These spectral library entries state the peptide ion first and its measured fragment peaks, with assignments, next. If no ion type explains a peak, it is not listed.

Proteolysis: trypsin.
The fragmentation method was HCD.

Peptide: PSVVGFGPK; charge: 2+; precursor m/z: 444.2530
(790.4464; 100) y8, (604.3462; 44) y6, (703.4167; 40) y7, (505.2759; 34) y5, (301.1864; 28) y3, (185.0906; 27) b2,
(157.0957; 25) a2, (244.1648; 19) y2, (266.1455; 13) b3-H2O, (129.1010; 13) y1-H2O, (120.0791; 12) imm(F), (167.0811; 10) b2-H2O,
(284.1601; 10) b3, (448.2561; 9) y4, (84.0792; 8) imm(K-NH3), (147.1116; 7) y1, (772.4422; 6) y8-H2O, (130.0842; 5) y1-NH3
Confidence: almost certain, 99%

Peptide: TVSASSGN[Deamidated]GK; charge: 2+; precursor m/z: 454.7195
(173.1281; 100) a2, (708.3157; 60) y8, (201.1232; 24) b2, (204.1337; 14) y2, (550.2454; 12) y6, (690.3046; 10) y8-H2O,
(463.2148; 8) y5, (621.2855; 7) y7, (376.1825; 6) y4, (129.1025; 6) y1-H2O, (319.1630; 6) y3, (347.1171; 4) int. SSGN[Deamidated],
(159.0765; 2) int. SA
Confidence: almost certain, 99%

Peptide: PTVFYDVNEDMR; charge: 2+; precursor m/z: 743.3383
(1188.5002; 100) y9, (1041.4249; 85) y8, (306.1612; 63) y2, (878.3629; 61) y7, (199.1062; 49) b2, (181.0959; 48) b2-H2O,
(280.1653; 42) b3-H2O, (763.3411; 39) y6, (175.1169; 25) y1, (298.1761; 24) b3, (171.1122; 20) a2, (136.0753; 19) imm(Y),
(664.2710; 16) y5, (201.1234; 15) int. TV, (173.1292; 13) int. TV-CO, (120.0809; 12) imm(F)
Confidence: almost certain, 99%

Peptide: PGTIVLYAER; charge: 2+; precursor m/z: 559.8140
(750.4138; 100) y6, (651.3458; 70) y5, (1021.5653; 50) y9, (256.1291; 38) b3, (538.2621; 35) y4, (863.4972; 32) y7,
(964.5441; 25) y8, (155.0813; 21) b2, (341.2186; 20) a4, (369.2135; 20) b4, (550.8089; 18) precursor-H2O(2+), (238.1185; 17) b3-H2O,
(351.2030; 15) b4-H2O, (175.1188; 12) y1, (375.1987; 10) y3, (468.2820; 10) b5, (1003.5529; 7) y9-H2O, (440.2871; 6) a5,
(450.2706; 6) b5-H2O, (187.1439; 6) int. TI-CO, (197.1282; 5) int. TI-H2O, (127.0863; 4) a2, (228.1343; 4) a3, (473.7718; 4) y8-H2O(2+),
(502.2823; 3) y9-H2O(2+), (521.2356; 3) y4-NH3, (358.1724; 3) y3-NH3, (215.1390; 3) int. TI, (254.1495; 3) int. GTI-H2O, (563.3565; 3) b6-H2O,
(581.3651; 3) b6, (296.1967; 3) int. TIV-H2O, (304.1617; 2) y2, (213.1598; 2) int. IV, (86.0962; 2) imm(L/I), (287.1354; 2) y2-NH3,
(185.1646; 2) int. IV-CO, (946.5351; 2) y8-H2O, (159.0763; 2) int. GT, (314.2078; 2) int. TIV, (733.3818; 1) y6-NH3, (634.3207; 1) y5-NH3,
(553.3711; 1) a6, (272.1596; 1) int. GTI, (136.0755; 1) imm(Y), (371.2291; 1) int. GTIV
Confidence: almost certain, 99%

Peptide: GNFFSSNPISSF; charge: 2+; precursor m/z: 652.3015
(166.0861; 100) y1, (253.1193; 69) y2, (550.2939; 62) y5, (172.0715; 61) b2, (120.0801; 56) imm(F), (319.1427; 56) b3,
(175.0712; 43) int. SS, (183.1494; 35) int. PI-CO, (340.1534; 27) y3, (298.1782; 21) int. PIS, (211.1448; 19) int. PI, (754.3326; 15) b7,
(736.3189; 15) b7-H2O, (322.1422; 14) y3-H2O, (235.1084; 14) y2-H2O, (147.0758; 12) int. SS-CO, (325.1889; 10) int. NPI, (280.1673; 9) int. PIS-H2O,
(412.2209; 9) int. SNPI, (291.1485; 8) a3, (267.1496; 8) int. FF-CO, (532.2821; 8) y5-H2O, (385.2141; 8) int. PISS, (664.3346; 7) y6,
(155.0445; 7) b2-NH3, (536.2247; 6) b5-NH3, (466.2114; 6) b4, (964.4730; 6) b9, (449.1884; 6) b4-NH3, (386.1722; 6) int. SSNP,
(553.2447; 5) b5, (438.2133; 5) a4, (295.1440; 5) int. FF
Confidence: almost certain, 99%